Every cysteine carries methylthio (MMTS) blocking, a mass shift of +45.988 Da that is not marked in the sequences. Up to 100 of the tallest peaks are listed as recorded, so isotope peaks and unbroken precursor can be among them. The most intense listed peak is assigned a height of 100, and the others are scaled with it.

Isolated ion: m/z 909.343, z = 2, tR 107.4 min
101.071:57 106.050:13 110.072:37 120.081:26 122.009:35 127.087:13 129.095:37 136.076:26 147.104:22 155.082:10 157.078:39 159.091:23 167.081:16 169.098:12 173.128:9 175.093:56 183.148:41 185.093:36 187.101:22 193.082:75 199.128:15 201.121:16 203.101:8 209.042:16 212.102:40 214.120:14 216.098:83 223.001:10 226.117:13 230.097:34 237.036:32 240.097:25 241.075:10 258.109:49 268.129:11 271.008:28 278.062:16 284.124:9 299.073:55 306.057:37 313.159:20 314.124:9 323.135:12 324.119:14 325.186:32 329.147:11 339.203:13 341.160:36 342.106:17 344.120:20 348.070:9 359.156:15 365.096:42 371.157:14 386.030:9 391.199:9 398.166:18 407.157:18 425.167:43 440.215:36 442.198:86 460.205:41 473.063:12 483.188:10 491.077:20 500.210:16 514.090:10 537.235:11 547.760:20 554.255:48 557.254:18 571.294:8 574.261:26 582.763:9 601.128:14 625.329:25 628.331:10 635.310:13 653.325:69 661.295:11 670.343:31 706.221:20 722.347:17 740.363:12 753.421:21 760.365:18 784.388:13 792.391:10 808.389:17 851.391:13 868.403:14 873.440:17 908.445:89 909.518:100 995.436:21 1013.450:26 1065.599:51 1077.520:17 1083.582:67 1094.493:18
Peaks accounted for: 101.071 a1, 106.050 y1, 193.082 y2, 240.097 b2-H2O, 258.109 b2, 325.186 PIN internal, 329.147 DNV internal, 344.120 NDN internal, 359.156 b3, 365.096 SQC internal, 440.215 PIND internal, 442.198 b4-H2O, 460.205 b4, 473.063 y4-H2O, 491.077 y4, 514.090 SQCC internal, 554.255 PINDN internal, 557.254 b5, 601.128 y5-H2O, 653.325 PINDNV internal, 670.343 b6, 784.388 b7, 995.436 b9-H2O, 1013.450 b9
Proposed peptides:
#1 QETTPINDNVSQCCSS | high
Theoretical neutral mass: 1816.6736 Da | Matched intensity: 30% | Bonds covered: 10 of 15 | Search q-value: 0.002 | Neutral mass: 1816.671 Da | Peptide ends: one end was not made by the enzyme | Stretches of unproven order: Q1-E2, D8-N9, V10-Q12

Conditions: This one is from Gallus gallus. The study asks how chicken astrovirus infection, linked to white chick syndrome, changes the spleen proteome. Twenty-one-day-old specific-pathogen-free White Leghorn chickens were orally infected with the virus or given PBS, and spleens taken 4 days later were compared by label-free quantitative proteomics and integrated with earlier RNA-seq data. Conditions of this sample: strain: specific-pathogen-free White Leghorn; material: spleen; time: 4 days post-infection. The proteins underwent trypsin digestion. The instrument in this experiment was Q Exactive.